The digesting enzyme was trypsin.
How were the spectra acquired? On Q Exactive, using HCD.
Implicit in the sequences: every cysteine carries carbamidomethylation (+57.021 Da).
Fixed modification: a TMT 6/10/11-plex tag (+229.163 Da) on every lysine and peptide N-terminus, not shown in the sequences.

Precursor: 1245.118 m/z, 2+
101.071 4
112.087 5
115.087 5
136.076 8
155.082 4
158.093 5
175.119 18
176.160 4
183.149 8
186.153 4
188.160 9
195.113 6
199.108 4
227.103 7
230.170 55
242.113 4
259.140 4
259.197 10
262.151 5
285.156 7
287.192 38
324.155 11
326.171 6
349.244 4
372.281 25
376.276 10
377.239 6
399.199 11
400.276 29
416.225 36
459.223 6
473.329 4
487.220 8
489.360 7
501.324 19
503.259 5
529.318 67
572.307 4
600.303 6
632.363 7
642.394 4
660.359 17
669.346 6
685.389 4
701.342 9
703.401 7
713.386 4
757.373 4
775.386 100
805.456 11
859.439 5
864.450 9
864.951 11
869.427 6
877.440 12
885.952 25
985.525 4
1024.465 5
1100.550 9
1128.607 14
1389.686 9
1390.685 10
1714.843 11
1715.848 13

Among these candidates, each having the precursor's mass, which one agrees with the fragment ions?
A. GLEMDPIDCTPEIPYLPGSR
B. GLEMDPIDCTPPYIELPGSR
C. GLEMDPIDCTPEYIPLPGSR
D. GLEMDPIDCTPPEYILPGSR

Answer D: GLEMDPIDCTPPEYILPGSR.

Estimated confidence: confident, 99%
Marked peaks:
ion	m/z
Imm-R-NH3	112.087
Imm-Y	136.076
int(PG)	155.082
y1-NH3	158.093
y1	175.119
int(PP)	195.113
int(TP)	199.108
int(PE)	227.103
intact tag	230.170
int(PGS)	242.113
a1	259.197
y2	262.151
b1	287.192
int(PPE)	324.155
int(DPI)	326.171
a2	372.281
y4-NH3	399.199
b2	400.276
y4	416.225
int(PPEY)	487.220
a3	501.324
b3	529.318
int(PPEYI)	600.303
a4	632.363
y6	642.394
b4	660.359
int(PPEYIL)	713.386
b5-H2O	757.373
b5	775.386
y7	805.456
b7	985.525
b8	1100.550
y10	1128.607
y12	1389.686
y12+i	1390.685
y15	1714.843
y15+i	1715.848